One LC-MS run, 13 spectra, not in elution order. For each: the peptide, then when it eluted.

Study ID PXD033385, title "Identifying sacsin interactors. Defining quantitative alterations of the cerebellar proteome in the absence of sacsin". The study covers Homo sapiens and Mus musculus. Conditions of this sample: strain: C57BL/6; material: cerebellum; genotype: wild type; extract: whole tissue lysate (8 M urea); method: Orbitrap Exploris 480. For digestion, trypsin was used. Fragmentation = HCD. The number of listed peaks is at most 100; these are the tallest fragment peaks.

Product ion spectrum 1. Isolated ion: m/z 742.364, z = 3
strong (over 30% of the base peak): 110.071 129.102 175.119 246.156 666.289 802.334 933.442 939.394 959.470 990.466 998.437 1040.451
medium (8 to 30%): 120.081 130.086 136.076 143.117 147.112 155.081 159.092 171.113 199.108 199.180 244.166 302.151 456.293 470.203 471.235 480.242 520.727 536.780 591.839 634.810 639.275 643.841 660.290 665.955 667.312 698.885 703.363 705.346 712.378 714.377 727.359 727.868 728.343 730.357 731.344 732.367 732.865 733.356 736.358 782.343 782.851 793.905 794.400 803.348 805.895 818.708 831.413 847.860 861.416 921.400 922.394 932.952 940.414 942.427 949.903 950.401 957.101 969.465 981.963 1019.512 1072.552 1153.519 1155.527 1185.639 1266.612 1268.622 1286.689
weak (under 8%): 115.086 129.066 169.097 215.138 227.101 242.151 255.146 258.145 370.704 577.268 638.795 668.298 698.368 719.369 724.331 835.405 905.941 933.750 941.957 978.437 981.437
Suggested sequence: RSVIGGC[Carbamidomethyl]TQLLTHYYDDAR (firm, 99%)
Fragment annotation:
- y1, 175.119
- y2, 246.156
- y5, 639.275
- y6, 802.334
- y7, 939.394
- y7 2+, 470.203
- y8, 1040.451
- y8 2+, 520.727
- y9, 1153.519
- y9 2+, 577.268
- y10, 1266.612
- y16 2+, 941.957
- b4, 456.293
- b7, 730.357
- b8, 831.413
- b9, 959.470
- b9 2+, 480.242
- b10, 1072.552
- b10 2+, 536.780
- b11, 1185.639
- b12, 1286.689
- b12 2+, 643.841
- b13 2+, 712.378
- b14 2+, 793.905
- b16 2+, 932.952
- b17 2+, 990.466
- y7-H2O, 921.400
- y16-NH3 2+, 933.442
- b9-H2O 2+, 471.235
- b13-H2O 2+, 703.363
- b17-NH3 2+, 981.963
- parent-H2O 3+, 736.358
- int IG-CO, 143.117
- int IG, 171.113
- int LT, 215.138
- int QL, 242.151
- immonium H, 110.071
- immonium Y, 136.076
- b14 2+ isotope, 794.400
RT (min): 46.8

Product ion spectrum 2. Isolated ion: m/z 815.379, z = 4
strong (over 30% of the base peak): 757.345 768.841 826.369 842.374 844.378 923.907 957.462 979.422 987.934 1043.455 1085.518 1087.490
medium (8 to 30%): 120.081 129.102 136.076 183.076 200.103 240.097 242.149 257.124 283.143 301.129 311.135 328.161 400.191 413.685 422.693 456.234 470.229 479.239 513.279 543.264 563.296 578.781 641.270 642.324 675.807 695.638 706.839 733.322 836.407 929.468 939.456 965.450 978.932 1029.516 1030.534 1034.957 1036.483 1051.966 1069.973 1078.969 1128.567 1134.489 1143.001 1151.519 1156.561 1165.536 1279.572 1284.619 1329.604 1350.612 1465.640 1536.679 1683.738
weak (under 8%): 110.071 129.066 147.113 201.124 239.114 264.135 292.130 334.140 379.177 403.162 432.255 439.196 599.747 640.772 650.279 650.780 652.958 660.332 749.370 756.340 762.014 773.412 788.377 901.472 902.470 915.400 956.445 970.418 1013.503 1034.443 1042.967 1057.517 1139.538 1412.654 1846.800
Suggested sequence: RQDLEDSLQAQQYFADANEAESWMREK (good, 90%)
Fragment annotation:
- y1, 147.113
- y3, 432.255
- y4, 563.296
- y5, 749.370
- y6, 836.407
- y7, 965.450
- y8, 1036.483
- y9, 1165.536
- y10, 1279.572
- y11, 1350.612
- y11 2+, 675.807
- y12, 1465.640
- y12 2+, 733.322
- y13, 1536.679
- y13 2+, 768.841
- y14, 1683.738
- y14 2+, 842.374
- y15, 1846.800
- y15 2+, 923.907
- y16 2+, 987.934
- y17 2+, 1051.966
- y18 2+, 1087.490
- y19 2+, 1151.519
- b3, 400.191
- b4, 513.279
- b5, 642.324
- b6, 757.345
- b6 2+, 379.177
- b7, 844.378
- b7 2+, 422.693
- b8, 957.462
- b8 2+, 479.239
- b9, 1085.518
- b9 2+, 543.264
- b10, 1156.561
- b10 2+, 578.781
- b11, 1284.619
- b12 2+, 706.839
- b13 2+, 788.377
- y1-H2O, 129.102
- y15-NH3 2+, 915.400
- y16-H2O 2+, 978.932
- y16-NH3 2+, 979.422
- y17-H2O 2+, 1042.967
- y17-NH3 2+, 1043.455
- y18-NH3 2+, 1078.969
- y19-NH3 2+, 1143.001
- b7-H2O, 826.369
- b7-H2O 2+, 413.685
- b8-H2O, 939.456
- b8-H2O 2+, 470.229
- b10-NH3, 1139.538
- a8, 929.468
- a10, 1128.567
- int QA, 200.103
- int SL, 201.124
- int LQ, 242.149
- int QQ, 257.124
- int QY-CO, 264.135
- int QY, 292.130
- int QAQ, 328.161
- int FAD, 334.140
- int ESW, 403.162
- int QYF, 439.196
- immonium F, 120.081
- immonium Y, 136.076
RT (min): 67.4

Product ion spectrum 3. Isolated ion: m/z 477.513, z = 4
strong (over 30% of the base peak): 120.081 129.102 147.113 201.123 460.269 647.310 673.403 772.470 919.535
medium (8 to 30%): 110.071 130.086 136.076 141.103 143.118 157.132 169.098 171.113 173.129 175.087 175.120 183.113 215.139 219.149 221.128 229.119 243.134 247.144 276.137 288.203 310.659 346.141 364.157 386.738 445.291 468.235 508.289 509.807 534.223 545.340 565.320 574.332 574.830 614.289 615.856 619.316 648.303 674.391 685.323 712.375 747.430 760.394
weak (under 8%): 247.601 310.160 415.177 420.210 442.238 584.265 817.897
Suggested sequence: M[Oxidation]KEEIIEVFVQELRK (firm, 99%)
Fragment annotation:
- y1, 147.113
- y4, 545.340
- y5, 673.403
- y6, 772.470
- y6 2+, 386.738
- y7, 919.535
- y7 2+, 460.269
- y8 2+, 509.807
- y9 2+, 574.332
- b2, 276.137
- b4, 534.223
- b5, 647.310
- b6, 760.394
- y1-H2O, 129.102
- y1-NH3, 130.086
- y9-H2O 2+, 565.320
- a5, 619.316
- int EV-CO, 201.123
- int EI-CO, 215.139
- int VF-CO, 219.149
- int EV, 229.119
- int EI, 243.134
- int VF, 247.144
- immonium F, 120.081
- y9 2+ isotope, 574.830
RT (min): 68.2

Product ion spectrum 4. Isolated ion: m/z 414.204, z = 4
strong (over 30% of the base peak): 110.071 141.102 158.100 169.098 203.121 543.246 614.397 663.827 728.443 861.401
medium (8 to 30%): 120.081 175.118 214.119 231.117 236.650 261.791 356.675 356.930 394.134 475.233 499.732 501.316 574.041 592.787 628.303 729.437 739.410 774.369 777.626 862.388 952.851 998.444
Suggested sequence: MVPAAVSHSEFWHR (firm, 99%)
Fragment annotation:
- y1, 175.118
- y5, 774.369
- y6, 861.401
- y7, 998.444
- y7 2+, 499.732
- y8 2+, 543.246
- y9 2+, 592.787
- y10 2+, 628.303
- y11 2+, 663.827
- y12 3+, 475.233
- y12 4+, 356.675
- b2, 231.117
- a2, 203.121
- int PA-CO, 141.102
- int PA, 169.098
- immonium H, 110.071
- immonium F, 120.081
- y12 4+ isotope, 356.930
RT (min): 37.5

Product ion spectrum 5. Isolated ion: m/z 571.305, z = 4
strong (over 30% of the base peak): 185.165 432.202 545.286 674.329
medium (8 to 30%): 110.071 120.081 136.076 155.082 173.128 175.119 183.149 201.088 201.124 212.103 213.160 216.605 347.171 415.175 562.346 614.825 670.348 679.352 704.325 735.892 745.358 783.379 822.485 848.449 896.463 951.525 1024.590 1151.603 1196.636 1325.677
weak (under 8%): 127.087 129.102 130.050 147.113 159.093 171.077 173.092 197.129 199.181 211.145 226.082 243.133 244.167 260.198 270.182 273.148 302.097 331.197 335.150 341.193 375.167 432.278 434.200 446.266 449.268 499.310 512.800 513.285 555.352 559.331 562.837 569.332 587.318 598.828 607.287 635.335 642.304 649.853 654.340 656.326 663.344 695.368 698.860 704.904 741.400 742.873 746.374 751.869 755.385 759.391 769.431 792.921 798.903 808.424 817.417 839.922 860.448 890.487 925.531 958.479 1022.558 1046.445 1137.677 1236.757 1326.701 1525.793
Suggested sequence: VIGPGYPIRALVGDEAELPC[Carbamidomethyl]R (firm, 99%)
Fragment annotation:
- y1, 175.119
- y2, 335.150
- y3, 432.202
- y3 2+, 216.605
- y4, 545.286
- y4 2+, 273.148
- y5, 674.329
- y6, 745.358
- y9, 1046.445
- y15 2+, 848.449
- y17 2+, 958.479
- b2, 213.160
- b3, 270.182
- b6, 587.318
- b10, 1024.590
- b10 2+, 512.800
- b11, 1137.677
- b11 2+, 569.332
- b12, 1236.757
- b14 2+, 704.904
- b15 2+, 769.431
- y3-NH3, 415.175
- y5-H2O, 656.326
- y15-NH3 2+, 839.922
- b17-H2O 2+, 860.448
- a2, 185.165
- int GP-CO, 127.087
- int GP, 155.082
- int EA-CO, 173.092
- int PI-CO, 183.149
- int EA, 201.088
- int PI, 211.145
- int GPG, 212.103
- int EL, 243.133
- int GDE, 302.097
- int GPGY, 375.167
- immonium Y, 136.076
RT (min): 62.9

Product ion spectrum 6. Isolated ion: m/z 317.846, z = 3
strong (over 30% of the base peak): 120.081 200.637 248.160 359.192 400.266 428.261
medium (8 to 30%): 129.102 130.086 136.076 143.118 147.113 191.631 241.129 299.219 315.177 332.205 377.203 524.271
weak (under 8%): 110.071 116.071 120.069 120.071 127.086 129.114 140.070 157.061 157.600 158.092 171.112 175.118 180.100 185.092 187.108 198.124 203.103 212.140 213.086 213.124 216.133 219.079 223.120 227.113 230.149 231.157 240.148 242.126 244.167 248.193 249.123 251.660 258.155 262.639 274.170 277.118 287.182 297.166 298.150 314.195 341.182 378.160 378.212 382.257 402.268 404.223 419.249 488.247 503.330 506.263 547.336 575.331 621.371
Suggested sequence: TRGIFETK (firm, 99%)
Fragment annotation:
- y1, 147.113
- y2, 248.160
- y3, 377.203
- y4, 524.271
- y4 2+, 262.639
- y5 3+, 213.124
- b2, 258.155
- b3, 315.177
- b3 2+, 158.092
- b4, 428.261
- b5, 575.331
- y1-H2O, 129.102
- y1-NH3, 130.086
- y2-H2O, 230.149
- y2-NH3 2+, 116.071
- y3-H2O, 359.192
- y3-H2O 2+, 180.100
- y4-H2O, 506.263
- b2-H2O, 240.148
- b2-NH3, 241.129
- b3-H2O, 297.166
- b3-NH3, 298.150
- a3, 287.182
- a4, 400.266
- a5, 547.336
- int GI-CO, 143.118
- int GI, 171.112
- int FE-CO, 249.123
- int FE, 277.118
- immonium F, 120.081
- immonium R, 129.114
RT (min): 21.8

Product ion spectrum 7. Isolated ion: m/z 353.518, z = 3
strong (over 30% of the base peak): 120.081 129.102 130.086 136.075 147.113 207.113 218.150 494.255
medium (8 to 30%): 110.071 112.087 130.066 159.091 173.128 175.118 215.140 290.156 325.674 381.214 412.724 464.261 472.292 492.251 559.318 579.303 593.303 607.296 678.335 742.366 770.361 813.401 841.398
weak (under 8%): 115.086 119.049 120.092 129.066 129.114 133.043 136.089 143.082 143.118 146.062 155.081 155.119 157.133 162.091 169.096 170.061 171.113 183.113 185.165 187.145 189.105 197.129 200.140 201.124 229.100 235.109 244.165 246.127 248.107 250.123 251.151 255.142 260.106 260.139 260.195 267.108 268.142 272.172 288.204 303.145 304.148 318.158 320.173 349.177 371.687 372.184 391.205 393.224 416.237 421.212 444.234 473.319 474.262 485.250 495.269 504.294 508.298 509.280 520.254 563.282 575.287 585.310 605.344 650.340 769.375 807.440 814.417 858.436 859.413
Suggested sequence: AYRTWYAK (firm, 99%)
Fragment annotation:
- y1, 147.113
- y2, 218.150
- y3, 381.214
- y6 2+, 412.724
- y7 2+, 494.255
- b2, 235.109
- b3, 391.205
- b4, 492.251
- b5, 678.335
- b6, 841.398
- y1-H2O, 129.102
- y1-NH3, 130.086
- y2-H2O, 200.140
- y2-NH3, 201.124
- y7-H2O 2+, 485.250
- a2, 207.113
- a4, 464.261
- a5, 650.340
- a6, 813.401
- int YR, 320.173
- int RTW, 444.234
- int YRTW, 607.296
- immonium R-NH3, 112.087
- immonium R, 129.114
- immonium Y, 136.075
- immonium W, 159.091
RT (min): 23.4

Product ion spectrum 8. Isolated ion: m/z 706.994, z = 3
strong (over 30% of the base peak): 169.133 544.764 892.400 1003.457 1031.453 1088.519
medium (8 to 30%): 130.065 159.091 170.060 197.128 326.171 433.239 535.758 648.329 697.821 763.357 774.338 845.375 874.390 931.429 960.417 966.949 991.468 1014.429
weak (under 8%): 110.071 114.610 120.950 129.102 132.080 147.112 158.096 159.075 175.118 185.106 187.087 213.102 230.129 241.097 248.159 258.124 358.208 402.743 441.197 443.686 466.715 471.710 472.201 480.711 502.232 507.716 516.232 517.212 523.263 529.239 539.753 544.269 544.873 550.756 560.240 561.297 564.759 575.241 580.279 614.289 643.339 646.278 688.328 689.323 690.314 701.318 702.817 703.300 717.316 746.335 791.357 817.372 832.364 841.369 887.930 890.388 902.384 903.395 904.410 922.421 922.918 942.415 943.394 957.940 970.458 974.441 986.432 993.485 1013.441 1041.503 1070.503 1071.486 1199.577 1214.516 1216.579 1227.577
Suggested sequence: WASSREDAGAPVEDSQGQTK (firm, 99%)
Fragment annotation:
- y1, 147.112
- y2, 248.159
- y4, 433.239
- y5, 561.297
- y6, 648.329
- y7, 763.357
- y8, 892.400
- y9, 991.468
- y10, 1088.519
- y10 2+, 544.764
- y11 2+, 580.279
- y12, 1216.579
- y18 2+, 931.429
- y19 2+, 966.949
- b2, 258.124
- b7, 832.364
- b8, 903.395
- b9, 960.417
- b9 2+, 480.711
- b10, 1031.453
- b10 2+, 516.232
- b11 2+, 564.759
- b12, 1227.577
- b12 2+, 614.289
- y1-H2O, 129.102
- y3-H2O, 358.208
- y5-NH3, 544.269
- y7-NH3, 746.335
- y8-H2O, 874.390
- y9-NH3, 974.441
- y10-H2O, 1070.503
- y10-NH3, 1071.486
- y10-H2O 2+, 535.758
- y18-H2O 2+, 922.421
- y18-NH3 2+, 922.918
- y19-H2O 2+, 957.940
- b8-NH3 2+, 443.686
- b9-H2O, 942.415
- b9-NH3, 943.394
- b9-H2O 2+, 471.710
- b9-NH3 2+, 472.201
- b10-H2O, 1013.441
- b10-NH3, 1014.429
- b10-NH3 2+, 507.716
- a2, 230.129
- a10, 1003.457
- a12, 1199.577
- parent-NH3 3+, 701.318
- int AS, 159.075
- int PV-CO, 169.133
- int PV, 197.128
- int PVE, 326.171
- int PVED, 441.197
- immonium W, 159.091
RT (min): 21.8

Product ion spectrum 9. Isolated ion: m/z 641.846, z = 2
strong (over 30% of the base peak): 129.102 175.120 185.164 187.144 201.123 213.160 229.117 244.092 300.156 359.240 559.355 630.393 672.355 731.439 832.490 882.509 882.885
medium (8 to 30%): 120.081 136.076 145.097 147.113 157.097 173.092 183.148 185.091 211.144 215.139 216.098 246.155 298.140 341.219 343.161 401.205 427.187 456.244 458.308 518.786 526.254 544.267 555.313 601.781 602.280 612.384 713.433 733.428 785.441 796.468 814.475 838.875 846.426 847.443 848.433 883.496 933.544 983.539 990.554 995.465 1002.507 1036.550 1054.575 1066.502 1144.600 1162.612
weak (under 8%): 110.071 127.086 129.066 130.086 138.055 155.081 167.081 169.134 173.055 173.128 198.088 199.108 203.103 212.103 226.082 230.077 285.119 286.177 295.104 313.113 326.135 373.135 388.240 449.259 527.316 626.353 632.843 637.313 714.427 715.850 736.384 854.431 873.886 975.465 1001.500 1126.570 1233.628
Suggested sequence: DIATPIPAEEVK (firm, 99%)
Fragment annotation:
- y1, 147.113
- y6, 672.355
- y7, 785.441
- y9, 983.539
- y10, 1054.575
- b2, 229.117
- b3, 300.156
- b4, 401.205
- y1-H2O, 129.102
- y1-NH3, 130.086
- y10-H2O 2+, 518.786
- a2, 201.123
- parent-H2O 2+, 632.843
- int IAT, 286.177
- int PAE, 298.140
- int PAEEV, 526.254
RT (min): 41.2

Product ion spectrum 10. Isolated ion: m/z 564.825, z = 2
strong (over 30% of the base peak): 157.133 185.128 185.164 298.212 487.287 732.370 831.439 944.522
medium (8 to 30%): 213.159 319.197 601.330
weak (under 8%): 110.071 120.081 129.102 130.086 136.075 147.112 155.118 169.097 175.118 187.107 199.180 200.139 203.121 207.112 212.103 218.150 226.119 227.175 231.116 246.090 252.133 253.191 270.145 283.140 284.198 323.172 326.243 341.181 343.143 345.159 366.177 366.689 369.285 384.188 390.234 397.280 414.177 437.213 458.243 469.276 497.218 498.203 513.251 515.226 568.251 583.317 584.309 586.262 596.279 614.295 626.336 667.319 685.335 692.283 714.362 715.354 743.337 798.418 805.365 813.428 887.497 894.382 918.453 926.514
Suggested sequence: AILVMNPATAK (firm, 99%)
Fragment annotation:
- y1, 147.112
- y2, 218.150
- y3, 319.197
- y4, 390.234
- y5, 487.287
- y6, 601.330
- y7, 732.370
- y7 2+, 366.689
- y8, 831.439
- y9, 944.522
- b2, 185.128
- b3, 298.212
- b4, 397.280
- y1-H2O, 129.102
- y1-NH3, 130.086
- y2-H2O, 200.139
- y5-H2O, 469.276
- y6-H2O, 583.317
- y6-NH3, 584.309
- y7-H2O, 714.362
- y8-H2O, 813.428
- y9-H2O, 926.514
- a2, 157.133
- a4, 369.285
- int PA, 169.097
- int LV-CO, 185.164
- int IL-CO, 199.180
- int VM-CO, 203.121
- int NP, 212.103
- int LV, 213.159
- int IL, 227.175
- int VM, 231.116
- int MN, 246.090
- int PAT-H2O, 252.133
- int PAT, 270.145
- int NPA, 283.140
- int ILV, 326.243
- int PATA, 341.181
- int MNP, 343.143
- int VMN, 345.159
- int NPAT, 384.188
- int MNPA, 414.177
- int LVMN, 458.243
RT (min): 38.7

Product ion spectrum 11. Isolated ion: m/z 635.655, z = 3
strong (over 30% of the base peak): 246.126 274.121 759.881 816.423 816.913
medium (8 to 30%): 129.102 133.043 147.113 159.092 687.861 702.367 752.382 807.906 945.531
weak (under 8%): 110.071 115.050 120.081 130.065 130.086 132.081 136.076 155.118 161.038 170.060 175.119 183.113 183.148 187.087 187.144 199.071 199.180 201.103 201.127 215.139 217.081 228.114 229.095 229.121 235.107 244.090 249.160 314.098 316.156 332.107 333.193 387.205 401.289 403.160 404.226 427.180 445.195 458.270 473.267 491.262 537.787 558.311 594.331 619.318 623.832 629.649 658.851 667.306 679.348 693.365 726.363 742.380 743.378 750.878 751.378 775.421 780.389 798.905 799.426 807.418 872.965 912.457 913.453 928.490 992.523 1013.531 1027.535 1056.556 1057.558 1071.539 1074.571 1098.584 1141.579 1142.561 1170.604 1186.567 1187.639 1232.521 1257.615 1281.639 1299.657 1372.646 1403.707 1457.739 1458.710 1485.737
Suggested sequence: C[Carbamidomethyl]ILDSELEGIRGAGTWK (firm, 99%)
Fragment annotation:
- y1, 147.113
- y2, 333.193
- y4, 491.262
- y6, 619.318
- y7, 775.421
- y9, 945.531
- y9 2+, 473.267
- y10, 1074.571
- y10 2+, 537.787
- y11 2+, 594.331
- y12 2+, 658.851
- y13 2+, 702.367
- y14 2+, 759.881
- y15 2+, 816.423
- y16 2+, 872.965
- b2, 274.121
- b3, 387.205
- y1-H2O, 129.102
- y1-NH3, 130.086
- y10-H2O, 1056.556
- y12-NH3, 1299.657
- y13-H2O 2+, 693.365
- y14-H2O 2+, 750.878
- y15-H2O 2+, 807.418
- y15-NH3 2+, 807.906
- a1, 133.043
- a2, 246.126
- parent-H2O 3+, 629.649
- int SE-H2O, 199.071
- int SE, 217.081
- int DSE-H2O, 314.098
- int DSE, 332.107
- int LDSE, 445.195
- immonium W, 159.092
- y14-H2O 2+ isotope, 751.378
- y10-H2O isotope, 1057.558
RT (min): 58.7

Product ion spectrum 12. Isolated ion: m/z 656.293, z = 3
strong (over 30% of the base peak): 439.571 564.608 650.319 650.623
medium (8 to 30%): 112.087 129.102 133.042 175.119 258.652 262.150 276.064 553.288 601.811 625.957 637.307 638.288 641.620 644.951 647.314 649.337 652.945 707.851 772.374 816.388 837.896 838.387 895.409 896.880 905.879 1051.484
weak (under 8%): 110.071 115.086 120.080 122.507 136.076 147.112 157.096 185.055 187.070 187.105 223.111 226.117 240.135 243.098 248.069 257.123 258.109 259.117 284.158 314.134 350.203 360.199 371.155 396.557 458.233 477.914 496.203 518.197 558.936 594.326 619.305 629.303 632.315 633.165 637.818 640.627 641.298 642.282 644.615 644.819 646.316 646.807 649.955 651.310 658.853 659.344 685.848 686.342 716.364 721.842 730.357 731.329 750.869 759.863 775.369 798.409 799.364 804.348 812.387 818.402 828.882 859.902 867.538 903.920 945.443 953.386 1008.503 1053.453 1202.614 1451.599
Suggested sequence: C[Carbamidomethyl]DMEDERVVSTERGQR (firm, 99%)
Fragment annotation:
- y1, 175.119
- y3, 360.199
- y4 2+, 258.652
- y10 2+, 594.326
- y11 2+, 658.853
- y12 2+, 716.364
- y14 3+, 564.608
- y15 2+, 903.920
- b2, 276.064
- b8 2+, 518.197
- b13 2+, 804.348
- b15 2+, 896.880
- y7-NH3, 816.388
- y8-NH3 2+, 458.233
- y12-NH3 2+, 707.851
- y13-NH3 2+, 772.374
- y14-NH3 2+, 837.896
- y15-NH3 2+, 895.409
- b5-H2O, 633.165
- a1, 133.042
- a2, 248.069
- parent-NH3 3+, 650.623
- immonium R-NH3, 112.087
RT (min): 21.3

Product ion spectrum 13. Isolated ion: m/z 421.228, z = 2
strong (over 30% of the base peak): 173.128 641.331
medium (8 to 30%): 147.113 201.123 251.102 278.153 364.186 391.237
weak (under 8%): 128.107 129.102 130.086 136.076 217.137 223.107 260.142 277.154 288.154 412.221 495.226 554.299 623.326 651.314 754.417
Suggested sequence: SLSYLMK (firm, 99%)
Fragment annotation:
- y1, 147.113
- y2, 278.153
- y3, 391.237
- y4, 554.299
- y5, 641.331
- y6, 754.417
- b2, 201.123
- b3, 288.154
- y1-H2O, 129.102
- y1-NH3, 130.086
- y2-H2O, 260.142
- y5-H2O, 623.326
- a2, 173.128
- parent-H2O 2+, 412.221
- int SY-CO, 223.107
- int SY, 251.102
- int YL, 277.154
- int LSY, 364.186
- int SYLM, 495.226
- immonium Y, 136.076
RT (min): 36.2